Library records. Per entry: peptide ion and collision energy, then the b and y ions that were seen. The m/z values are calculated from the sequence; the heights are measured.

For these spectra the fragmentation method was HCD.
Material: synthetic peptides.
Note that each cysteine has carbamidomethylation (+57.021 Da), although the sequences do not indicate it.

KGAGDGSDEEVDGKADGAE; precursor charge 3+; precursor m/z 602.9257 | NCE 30
```text
148.060 63 (y1)
186.124 5 (b2)
219.098 11 (y2)
344.648 3 (b8²⁺)
409.170 8 (b9²⁺)
429.209 14 (b5)
431.201 7 (y9²⁺)
473.691 8 (b10²⁺)
486.231 4 (b6)
573.263 10 (b7)
590.278 5 (y6)
647.299 36 (y7)
688.290 36 (b8)
762.326 98 (y8)
766.329 11 (b16²⁺)
794.840 10 (b17²⁺)
817.332 51 (b9)
830.358 6 (b18²⁺)
861.395 25 (y9)
946.375 100 (b10)
1045.443 12 (b11)
1160.470 8 (b12)
1217.492 4 (b13)
```

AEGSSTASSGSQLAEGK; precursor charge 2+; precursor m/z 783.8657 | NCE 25
```text
147.113 4 (y1)
201.087 16 (b2)
204.134 32 (y2)
258.108 10 (b3)
333.177 23 (y3)
345.140 17 (b4)
404.214 29 (y4)
432.173 7 (b5)
517.298 10 (y5)
533.220 10 (b6)
568.283 2 (y12²⁺)
604.257 14 (b7)
611.799 3 (y13²⁺)
645.357 6 (y6)
655.315 2 (y14²⁺)
683.826 21 (y15²⁺)
691.289 8 (b8)
732.389 9 (y7)
748.347 7 (y16²⁺)
778.321 4 (b9)
789.410 36 (y8)
835.343 2 (b10)
876.442 47 (y9)
922.375 2 (b11)
963.474 100 (y10)
1034.511 56 (y11)
1050.433 4 (b12)
1135.559 33 (y12)
1163.517 10 (b13)
1222.591 28 (y13)
1234.555 6 (b14)
1309.623 5 (y14)
1363.597 11 (b15)
1366.645 15 (y15)
```

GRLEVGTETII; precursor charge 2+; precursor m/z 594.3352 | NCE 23
```text
132.102 15 (y1)
245.186 20 (y2)
346.234 3 (y3)
421.722 9 (b8²⁺)
456.257 6 (b4)
472.246 60 (b9²⁺)
528.788 21 (b10²⁺)
555.325 10 (b5)
576.324 2 (y5)
612.346 3 (b6)
713.394 9 (b7)
732.414 2 (y7)
842.437 28 (b8)
943.484 100 (b9)
1056.568 36 (b10)
```

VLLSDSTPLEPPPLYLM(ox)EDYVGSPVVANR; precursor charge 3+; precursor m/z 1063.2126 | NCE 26
```text
175.119 5 (y1)
213.160 4 (b2)
289.162 6 (y2)
360.199 18 (y3)
459.267 7 (y4)
655.389 27 (y6)
716.383 17 (b7)
742.421 14 (y7)
799.442 76 (y8)
898.510 24 (y9)
1018.512 12 (y18²⁺)
1055.562 33 (b10)
1061.574 12 (y10)
1067.038 100 (y19²⁺)
1176.601 11 (y11)
1236.628 9 (y22²⁺)
1305.643 13 (y12)
1452.679 8 (y13)
1938.963 3 (y17)
```

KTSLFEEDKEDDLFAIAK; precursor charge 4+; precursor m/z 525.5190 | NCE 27
```text
147.113 8 (y1)
201.639 4 (y4²⁺)
218.150 23 (y2)
230.150 3 (b2)
275.173 20 (y5²⁺)
317.182 2 (b3)
331.234 20 (y3)
331.715 2 (y6²⁺)
353.692 1 (b6²⁺)
402.271 59 (y4)
430.266 25 (b4)
549.340 59 (y5)
557.270 2 (y14³⁺)
575.311 2 (y10²⁺)
577.334 16 (b5)
604.296 1 (b10²⁺)
632.825 7 (y11²⁺)
661.809 10 (b11²⁺)
662.424 5 (y6)
697.346 14 (y12²⁺)
706.377 7 (b6)
719.323 100 (b12²⁺)
761.867 26 (y13²⁺)
775.865 38 (b13²⁺)
835.420 7 (b7)
849.399 6 (b14²⁺)
884.917 3 (b15²⁺)
892.477 2 (y8)
950.447 3 (b8)
1021.520 1 (y9)
```

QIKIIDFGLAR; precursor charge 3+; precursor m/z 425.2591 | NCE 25
```text
175.119 5 (y1)
180.124 3 (y3²⁺)
208.634 2 (y4²⁺)
242.150 2 (b2)
246.156 24 (y2)
282.169 14 (y5²⁺)
356.224 2 (b6²⁺)
359.240 22 (y3)
370.245 1 (b3)
416.262 100 (y4)
483.329 4 (b4)
516.814 8 (y9²⁺)
563.330 41 (y5)
573.356 2 (y10²⁺)
596.413 2 (b5)
678.357 27 (y6)
711.440 9 (b6)
791.441 6 (y7)
904.525 3 (y8)
```

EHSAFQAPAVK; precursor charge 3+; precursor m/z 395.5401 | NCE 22
```text
147.113 6 (y1)
207.639 34 (y4²⁺)
243.158 4 (y5²⁺)
246.181 11 (y2)
267.109 6 (b2)
286.627 5 (b5²⁺)
307.187 2 (y6²⁺)
317.218 8 (y3)
350.656 21 (b6²⁺)
354.141 3 (b3)
386.175 6 (b7²⁺)
414.271 100 (y4)
425.178 26 (b4)
485.308 52 (y5)
572.246 34 (b5)
613.367 12 (y6)
700.305 21 (b6)
771.342 6 (b7)
```